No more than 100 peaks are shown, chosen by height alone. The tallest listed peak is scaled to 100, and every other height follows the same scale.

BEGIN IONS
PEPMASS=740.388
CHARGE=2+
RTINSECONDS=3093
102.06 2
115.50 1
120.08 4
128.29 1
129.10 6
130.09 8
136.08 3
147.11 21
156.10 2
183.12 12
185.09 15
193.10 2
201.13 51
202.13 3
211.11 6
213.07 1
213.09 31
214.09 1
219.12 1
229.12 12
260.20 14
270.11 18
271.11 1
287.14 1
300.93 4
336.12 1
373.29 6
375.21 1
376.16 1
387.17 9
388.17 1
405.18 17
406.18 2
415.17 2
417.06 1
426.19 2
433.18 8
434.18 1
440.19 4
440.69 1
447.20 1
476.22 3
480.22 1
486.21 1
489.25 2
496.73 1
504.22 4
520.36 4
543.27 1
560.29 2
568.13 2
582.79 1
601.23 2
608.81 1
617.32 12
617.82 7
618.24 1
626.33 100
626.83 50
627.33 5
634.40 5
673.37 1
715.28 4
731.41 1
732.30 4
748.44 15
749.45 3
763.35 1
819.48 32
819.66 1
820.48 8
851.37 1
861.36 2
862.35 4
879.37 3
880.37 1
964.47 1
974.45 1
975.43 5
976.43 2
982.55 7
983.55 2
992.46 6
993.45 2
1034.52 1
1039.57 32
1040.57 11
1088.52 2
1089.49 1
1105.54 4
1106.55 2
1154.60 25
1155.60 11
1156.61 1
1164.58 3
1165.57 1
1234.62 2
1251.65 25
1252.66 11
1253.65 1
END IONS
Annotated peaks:
147.11	y(1)
260.20	y(2)
373.29	y(3)
520.36	y(4)
634.40	y(5)
748.44	y(6)
819.48	y(7)
982.55	y(8)
1039.57	y(9)
1154.60	y(10)
1251.65	y(11)
626.33	y(11)++
229.12	b(2)
129.10	y(1)-H2O
130.09	y(1)-NH3
731.41	y(6)-NH3
1234.62	y(11)-NH3
617.32	y(11)-H2O++
211.11	b(2)-H2O
480.22	b(5)-H2O
1089.49	b(10)-H2O
102.06	a(1)
201.13	a(2)
185.09	internal-PD-CO
213.09	internal-PD
270.11	internal-PDG
336.12	internal-DGY
375.21	internal-NFL
376.16	internal-NNF
433.18	internal-PDGY
447.20	internal-ANNF
489.25	internal-NNFL
504.22	internal-PDGYA
120.08	F immonium
136.08	Y immonium
202.13	a(2) 13C
214.09	internal-PD 13C
271.11	internal-PDG 13C
434.18	internal-PDGY 13C
617.82	y(11)-H2O++ 13C
626.83	y(11)++ 13C
627.33	y(11)++ 13C2
749.45	y(6) 13C
820.48	y(7) 13C
983.55	y(8) 13C
1040.57	y(9) 13C
1155.60	y(10) 13C
1156.61	y(10) 13C2
1252.66	y(11) 13C
Interpretation: EVPDGYANNFLIK, probability 99%
Modified residues: none
Theoretical neutral mass: 1478.7405 Da
Cleavages seen: 11 of 12
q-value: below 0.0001

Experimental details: Conditions of this sample: material: bacterial cells; medium: meat simulation medium; time: exponential growth phase. The proteins were cleaved with trypsin. Peptides were fragmented with HCD and the spectra were recorded on Q Exactive HF-X.